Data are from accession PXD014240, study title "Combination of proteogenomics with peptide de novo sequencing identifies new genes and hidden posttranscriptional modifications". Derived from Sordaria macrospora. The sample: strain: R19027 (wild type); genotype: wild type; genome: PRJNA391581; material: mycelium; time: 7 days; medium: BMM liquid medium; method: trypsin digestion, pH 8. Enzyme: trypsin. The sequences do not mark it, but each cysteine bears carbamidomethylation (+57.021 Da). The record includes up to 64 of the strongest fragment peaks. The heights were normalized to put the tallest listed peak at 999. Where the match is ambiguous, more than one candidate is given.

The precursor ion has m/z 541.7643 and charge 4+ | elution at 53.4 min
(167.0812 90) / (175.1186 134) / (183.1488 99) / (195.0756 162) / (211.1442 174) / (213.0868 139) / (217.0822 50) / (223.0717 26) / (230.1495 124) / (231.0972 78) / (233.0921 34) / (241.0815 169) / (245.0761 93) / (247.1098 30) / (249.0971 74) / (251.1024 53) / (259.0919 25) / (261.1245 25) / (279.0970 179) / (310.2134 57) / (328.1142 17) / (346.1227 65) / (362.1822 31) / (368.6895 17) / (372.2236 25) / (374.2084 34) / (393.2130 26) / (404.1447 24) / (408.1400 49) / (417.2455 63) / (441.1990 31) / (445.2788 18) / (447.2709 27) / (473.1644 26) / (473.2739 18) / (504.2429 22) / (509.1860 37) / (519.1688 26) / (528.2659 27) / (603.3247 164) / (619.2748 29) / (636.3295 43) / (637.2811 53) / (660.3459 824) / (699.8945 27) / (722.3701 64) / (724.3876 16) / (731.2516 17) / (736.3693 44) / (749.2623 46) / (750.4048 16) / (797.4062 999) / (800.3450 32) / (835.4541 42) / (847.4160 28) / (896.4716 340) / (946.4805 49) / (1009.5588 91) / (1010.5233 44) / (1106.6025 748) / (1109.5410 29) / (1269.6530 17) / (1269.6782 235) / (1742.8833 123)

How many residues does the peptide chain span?
Number of residues: 17.

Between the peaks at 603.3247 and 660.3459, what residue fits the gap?
Difference 57.0212, in line with glycine (G) (residue mass 57.0215).

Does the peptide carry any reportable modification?
No reportable modification.

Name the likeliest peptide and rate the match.
EEYDETKYPLVHGWLER
Posterior probability: 99%

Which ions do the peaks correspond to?
175.1186 y1; 183.1488 PL-CO internal; 211.1442 PL internal; 217.0822 DE-CO internal; 230.1495 TK internal; 231.0972 a2; 241.0815 b2-H2O; 245.0761 DE internal; 251.1024 YD-CO internal; 259.0919 b2; 261.1245 YP internal; 279.0970 YD internal; 310.2134 PLV internal; 328.1142 DET-H2O internal; 346.1227 DET internal; 374.2084 YPL internal; 393.2130 TKY internal; 404.1447 b3-H2O; 408.1400 EYD internal; 417.2455 y3; 447.2709 PLVH internal; 473.2739 YPLV internal; 509.1860 YDET internal; 519.1688 b4-H2O; 603.3247 y4; 660.3459 y5; 749.2623 b6-H2O; 797.4062 y6; 896.4716 y7; 1009.5588 y8; 1106.6025 y9; 1269.6782 y10; 1742.8833 y14

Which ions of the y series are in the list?
y1, y3, y4, y5, y6, y7, y8, y9, y10 and y14.

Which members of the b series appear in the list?
b2.